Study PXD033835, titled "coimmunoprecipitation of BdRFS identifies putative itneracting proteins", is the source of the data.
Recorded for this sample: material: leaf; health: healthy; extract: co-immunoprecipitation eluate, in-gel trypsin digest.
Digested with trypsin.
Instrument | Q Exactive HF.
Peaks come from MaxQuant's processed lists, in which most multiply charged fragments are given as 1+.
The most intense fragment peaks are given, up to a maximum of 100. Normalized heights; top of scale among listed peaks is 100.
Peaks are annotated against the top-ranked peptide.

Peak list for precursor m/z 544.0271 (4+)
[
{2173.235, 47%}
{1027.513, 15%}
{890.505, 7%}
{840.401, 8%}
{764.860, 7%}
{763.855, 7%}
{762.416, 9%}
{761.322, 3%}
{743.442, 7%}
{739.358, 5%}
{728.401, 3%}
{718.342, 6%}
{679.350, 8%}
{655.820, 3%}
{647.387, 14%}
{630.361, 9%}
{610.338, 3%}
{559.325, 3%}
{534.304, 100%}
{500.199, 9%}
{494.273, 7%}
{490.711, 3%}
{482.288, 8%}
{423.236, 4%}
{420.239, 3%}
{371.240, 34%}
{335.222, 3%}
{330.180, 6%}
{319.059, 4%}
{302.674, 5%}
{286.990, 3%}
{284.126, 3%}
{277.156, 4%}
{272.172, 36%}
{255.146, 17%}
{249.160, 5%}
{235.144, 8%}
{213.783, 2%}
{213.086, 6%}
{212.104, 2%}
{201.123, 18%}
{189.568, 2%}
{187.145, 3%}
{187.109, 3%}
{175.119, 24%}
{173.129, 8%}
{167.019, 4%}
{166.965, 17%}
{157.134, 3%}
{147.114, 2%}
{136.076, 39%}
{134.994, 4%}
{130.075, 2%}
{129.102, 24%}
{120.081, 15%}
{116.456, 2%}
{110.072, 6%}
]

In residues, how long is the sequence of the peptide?
A total of 18 residues.

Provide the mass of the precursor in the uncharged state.
Take the m/z, subtract 1.00728, multiply what remains by 4, and you get 2172.079 Da.

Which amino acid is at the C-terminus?
Residue: arginine (R).

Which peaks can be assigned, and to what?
{"imm H": 110.072, "imm F": 120.081, "imm Y": 136.076, "y1": 175.119, "b3++": 212.104, "PD internal": 213.086, "IY-CO internal": 249.160, "y2-NH3": 255.146, "y2": 272.172, "IY internal": 277.156, "PDA internal": 284.126, "y3": 371.240, "PDATD internal": 500.199, "y4": 534.304, "y5-NH3": 630.361, "y5": 647.387, "b11++": 655.820, "y6": 762.416, "b13++": 763.855, "b8": 1027.513}

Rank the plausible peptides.
KM(+15.99)FPDRHVPDATDIYVPR (99%)

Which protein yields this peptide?
Amine oxidase domain-containing protein (BRADI_3g20677v3, A0A0Q3I6A4), residues 389 to 406.

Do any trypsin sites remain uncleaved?
The count is 2, after K1 and R6.

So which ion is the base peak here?
Identity of m/z 534.304: y4 - the last 4 residues (YVPR), charge 1+.